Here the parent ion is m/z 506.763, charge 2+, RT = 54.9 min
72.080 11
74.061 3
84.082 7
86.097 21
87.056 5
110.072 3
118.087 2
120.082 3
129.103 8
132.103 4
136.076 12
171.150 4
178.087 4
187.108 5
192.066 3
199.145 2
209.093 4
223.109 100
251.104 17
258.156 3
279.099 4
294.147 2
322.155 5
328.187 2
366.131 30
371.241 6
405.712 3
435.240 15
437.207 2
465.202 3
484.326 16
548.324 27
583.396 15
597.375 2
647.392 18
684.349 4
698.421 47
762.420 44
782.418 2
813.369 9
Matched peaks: 322.155: y2, 435.240: y3, 548.324: y4, 647.392: y5, 762.420: y6, 251.104: b2, 366.131: b3, 465.202: b4, 258.156: y2-CH4SO, 371.241: y3-CH4SO, 484.326: y4-CH4SO, 583.396: y5-CH4SO, 698.421: y6-CH4SO, 223.109: a2, 437.207: a4, 279.099: internal YD, 328.187: internal DVI, 72.080: immonium V, 86.097: immonium L/I, 136.076: immonium Y
Top hit: SYDVIIRM(+15.99)
Reliability: 0.99
Formula: C44H73N11O14S
Monoisotopic mass: 1011.5059 Da
Backbone bonds with an ion: 5 of 7
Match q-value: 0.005
Protein's organism: Homo sapiens
Observed mass: 1011.511 Da
Order not shown by the fragments: S1-Y2, R7-M8

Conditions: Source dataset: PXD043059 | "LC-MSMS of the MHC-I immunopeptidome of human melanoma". The sample originates from Homo sapiens. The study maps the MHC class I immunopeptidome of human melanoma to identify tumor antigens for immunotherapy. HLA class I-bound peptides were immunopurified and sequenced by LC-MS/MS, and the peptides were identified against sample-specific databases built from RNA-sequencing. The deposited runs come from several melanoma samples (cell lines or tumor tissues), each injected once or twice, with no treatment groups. Sample details: extract: MHC class I immunoprecipitated peptides. These peptides were analyzed without prior protease digestion. Data acquired on orbitrap.